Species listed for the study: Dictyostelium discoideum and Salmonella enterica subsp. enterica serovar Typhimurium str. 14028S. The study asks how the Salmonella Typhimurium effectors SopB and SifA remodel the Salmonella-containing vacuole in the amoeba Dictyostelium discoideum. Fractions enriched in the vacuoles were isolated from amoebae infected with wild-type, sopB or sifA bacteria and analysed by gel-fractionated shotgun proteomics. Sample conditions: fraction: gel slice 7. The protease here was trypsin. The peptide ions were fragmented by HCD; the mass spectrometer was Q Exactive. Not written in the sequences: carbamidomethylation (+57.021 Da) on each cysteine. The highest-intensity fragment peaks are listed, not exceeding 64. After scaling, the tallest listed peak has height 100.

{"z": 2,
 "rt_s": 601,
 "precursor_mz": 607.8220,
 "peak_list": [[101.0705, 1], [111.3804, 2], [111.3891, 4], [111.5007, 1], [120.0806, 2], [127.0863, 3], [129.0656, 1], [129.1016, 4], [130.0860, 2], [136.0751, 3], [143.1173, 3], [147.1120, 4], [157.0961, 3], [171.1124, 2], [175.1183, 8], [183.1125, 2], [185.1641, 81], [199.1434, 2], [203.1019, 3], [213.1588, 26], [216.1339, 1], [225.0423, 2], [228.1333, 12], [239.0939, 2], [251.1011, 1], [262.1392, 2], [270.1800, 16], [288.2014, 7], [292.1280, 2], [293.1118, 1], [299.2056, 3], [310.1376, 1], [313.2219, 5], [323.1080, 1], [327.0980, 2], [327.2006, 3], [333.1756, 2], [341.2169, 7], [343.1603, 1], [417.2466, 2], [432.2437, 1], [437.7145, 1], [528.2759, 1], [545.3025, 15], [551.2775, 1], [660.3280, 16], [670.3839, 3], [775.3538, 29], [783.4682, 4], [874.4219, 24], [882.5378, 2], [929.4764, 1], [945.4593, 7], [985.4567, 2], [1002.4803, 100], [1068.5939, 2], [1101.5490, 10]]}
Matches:
* IVGAVDDQELR, 99%
Chemical formula: C51H87N15O19
Calculated mass: 1213.6303 Da
Share of listed intensity explained: 86%
Bonds covered: 10 of 10
From protein: Eukaryotic translation initiation factor 2 subunit 1 (eif2s1, Q869N9)
Position in protein: 289-299
Stretches of unproven order: none
Ions assigned:
mz,ion
1002.4803,y9
185.1641,a2
775.3538,y6
213.1588,b2
874.4219,y7
660.3280,y5
270.1800,b3
545.3025,y4
228.1333,internal-VGA
1101.5490,y10
175.1183,y1
288.2014,y2
945.4593,y8
341.2169,b4
313.2219,a4
129.1016,internal-VG-CO
157.0961,internal-VG
143.1173,internal-AV-CO
327.2006,internal-VGAV
985.4567,y9-NH3
417.2466,y3
171.1124,internal-AV
129.0656,internal-GA
528.2759,y4-NH3
101.0705,Imm-Q
437.7145,y7++
551.2775,y10++
343.1603,internal-GAVD